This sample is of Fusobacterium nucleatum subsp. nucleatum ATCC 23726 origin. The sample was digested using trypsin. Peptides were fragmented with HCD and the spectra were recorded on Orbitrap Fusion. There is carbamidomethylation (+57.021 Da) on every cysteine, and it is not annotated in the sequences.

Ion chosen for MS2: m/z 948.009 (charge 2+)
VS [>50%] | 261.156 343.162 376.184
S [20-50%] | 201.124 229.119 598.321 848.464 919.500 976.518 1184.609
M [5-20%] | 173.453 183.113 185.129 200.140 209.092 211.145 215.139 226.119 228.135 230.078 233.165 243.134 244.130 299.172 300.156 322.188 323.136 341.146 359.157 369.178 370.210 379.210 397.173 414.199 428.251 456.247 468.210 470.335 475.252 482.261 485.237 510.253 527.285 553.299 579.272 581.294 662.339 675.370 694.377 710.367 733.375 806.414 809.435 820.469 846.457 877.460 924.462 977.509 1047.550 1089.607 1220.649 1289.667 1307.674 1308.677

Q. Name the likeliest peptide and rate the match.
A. LDNLAALHAGLMSLVDNK
Reliability: secure
Next best: none

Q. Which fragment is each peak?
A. 261.156: y2, 376.184: y3, 475.252: y4, 675.370: y6, 806.414: y7, 1047.550: y10, 1184.609: y11, 229.119: b2, 343.162: b3, 456.247: b4, 527.285: b5, 598.321: b6, 848.464: b8, 919.500: b9, 976.518: b10, 1089.607: b11, 1220.649: b12, 1307.674: b13, 244.130: y2-17, 359.157: y3-17, 510.253: b5-17, 581.294: b6-17, 694.377: b7-17, 1289.667: b13-18, 201.124: a2, 428.251: a4, 820.469: a8, 185.129: int(LA), 200.140: int(NL-28), 228.135: int(NL), 230.078: int(DN), 299.172: int(NLA), 322.188: int(ALH), 370.210: int(NLAA), 379.210: int(LHAG), 414.199: int(DNLA), 1308.677: b13+i

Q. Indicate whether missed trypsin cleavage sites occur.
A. No.

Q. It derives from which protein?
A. M18 family aminopeptidase (DNF10_06255, A0A323TXA7), residues 234 to 251 (other genes whose proteins hold it: 1).

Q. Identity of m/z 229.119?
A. The peak at m/z 229.119 is b2: the first 2 residues (LD), charge 1+.